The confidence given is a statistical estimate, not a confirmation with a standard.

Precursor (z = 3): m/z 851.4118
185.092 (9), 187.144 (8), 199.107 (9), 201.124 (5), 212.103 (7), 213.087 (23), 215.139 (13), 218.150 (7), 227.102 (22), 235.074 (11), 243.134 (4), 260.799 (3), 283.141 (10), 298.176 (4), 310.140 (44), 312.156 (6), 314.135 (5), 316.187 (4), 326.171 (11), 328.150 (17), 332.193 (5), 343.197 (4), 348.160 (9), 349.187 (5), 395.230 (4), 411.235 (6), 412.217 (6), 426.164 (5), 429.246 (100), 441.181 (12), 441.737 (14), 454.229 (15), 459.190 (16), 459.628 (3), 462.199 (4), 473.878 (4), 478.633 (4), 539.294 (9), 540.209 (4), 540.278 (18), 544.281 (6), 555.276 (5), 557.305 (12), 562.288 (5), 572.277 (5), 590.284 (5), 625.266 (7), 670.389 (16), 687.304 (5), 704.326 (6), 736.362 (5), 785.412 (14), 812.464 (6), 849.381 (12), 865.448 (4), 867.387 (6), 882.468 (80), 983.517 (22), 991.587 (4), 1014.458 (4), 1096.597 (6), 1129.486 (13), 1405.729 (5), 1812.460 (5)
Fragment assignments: 218.150 y(2) +AK; 332.193 y(3) +N; 429.246 y(4) +P; 557.305 y(5) +Q; 670.389 y(6) +I; 785.412 y(7) +D; 882.468 y(8) +P; 441.737 y(8)²⁺; 983.517 y(9) +T; 1096.597 y(10) +L; 243.134 b(2) +EL; 590.284 b(5) +SM(+15.99)L; 704.326 b(6) +N; 867.387 b(7) +Y; 1014.458 b(8) +F; 1129.486 b(9) +D; 201.124 y(2)-NH3; 411.235 y(4)-H2O; 412.217 y(4)-NH3; 540.278 y(5)-NH3; 865.448 y(8)-NH3; 1405.729 y(13)-H2O; 312.156 b(3)-H2O; 459.190 b(4)-H2O; 572.277 b(5)-H2O; 687.304 b(6)-NH3; 849.381 b(7)-H2O; 215.139 a(2); 562.288 a(5); 185.092 internal DP-CO; 199.107 internal TP; 212.103 internal PN; 213.087 internal DP; 227.102 internal PE; 235.074 internal SM(+15.99); 283.141 internal PNA; 298.176 internal TLT-H2O; 310.140 internal PET-H2O; 314.135 internal TPD; 316.187 internal TLT; 326.171 internal PDI; 328.150 internal PET; 348.160 internal LSM(+15.99); 426.164 internal YFD; 454.229 internal PDIQ; 462.199 internal SM(+15.99)LN; 540.209 internal NYFD
Proposed peptides:
  ELSM(+15.99)LNYFDPETLTPDIQPNAK: 99%
Modifications: oxidation on M4; Calculated mass: 2551.2152 Da; Error: -0.6 ppm; Backbone bonds with an ion: 15 of 21; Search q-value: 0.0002; Species: Chlorobaculum tepidum; Precursor neutral mass: 2551.214 Da

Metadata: The analysed material came from Chlorobaculum tepidum TLS. Sample details: material: extracellular sulfur globules; time: 40 hours post incubation. For digestion, trypsin was used. Fragmentation was done with HCD.